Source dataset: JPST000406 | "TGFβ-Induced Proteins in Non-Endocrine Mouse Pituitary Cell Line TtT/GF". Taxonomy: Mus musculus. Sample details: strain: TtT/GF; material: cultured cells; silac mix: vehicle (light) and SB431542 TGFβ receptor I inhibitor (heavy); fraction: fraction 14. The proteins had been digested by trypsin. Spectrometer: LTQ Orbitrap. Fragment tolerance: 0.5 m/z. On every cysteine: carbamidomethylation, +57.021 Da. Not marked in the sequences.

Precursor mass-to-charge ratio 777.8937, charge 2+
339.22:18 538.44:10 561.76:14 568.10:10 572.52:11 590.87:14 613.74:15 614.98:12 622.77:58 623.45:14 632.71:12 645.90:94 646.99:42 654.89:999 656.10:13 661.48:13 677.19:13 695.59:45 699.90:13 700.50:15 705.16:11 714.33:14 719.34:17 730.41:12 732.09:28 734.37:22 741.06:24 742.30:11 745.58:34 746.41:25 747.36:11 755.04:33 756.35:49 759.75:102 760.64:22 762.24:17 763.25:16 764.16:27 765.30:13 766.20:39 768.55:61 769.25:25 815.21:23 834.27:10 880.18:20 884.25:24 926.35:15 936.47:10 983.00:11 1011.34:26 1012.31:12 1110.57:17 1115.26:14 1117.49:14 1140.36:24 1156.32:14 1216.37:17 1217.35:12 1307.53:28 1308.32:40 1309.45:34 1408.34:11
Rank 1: FVPAEMGM[+15.9949]HTVSVK[+6.0201]
How sure: 0.70
Competing matches: FVPAEM[+15.9949]GMHTVSVK[+6.0201] (0.20)
The doubt is over which residue is modified.
Organism: Mus musculus
Peak annotations for the leading candidate: 1011.34 -> y9 | 1140.36 -> y10 | 1308.32 -> y12 | 654.89 -> y12^2 | 732.09 -> b7 | 645.90 -> y12-H2O^2 | 1012.31 -> y9 isotope | 1309.45 -> y12 isotope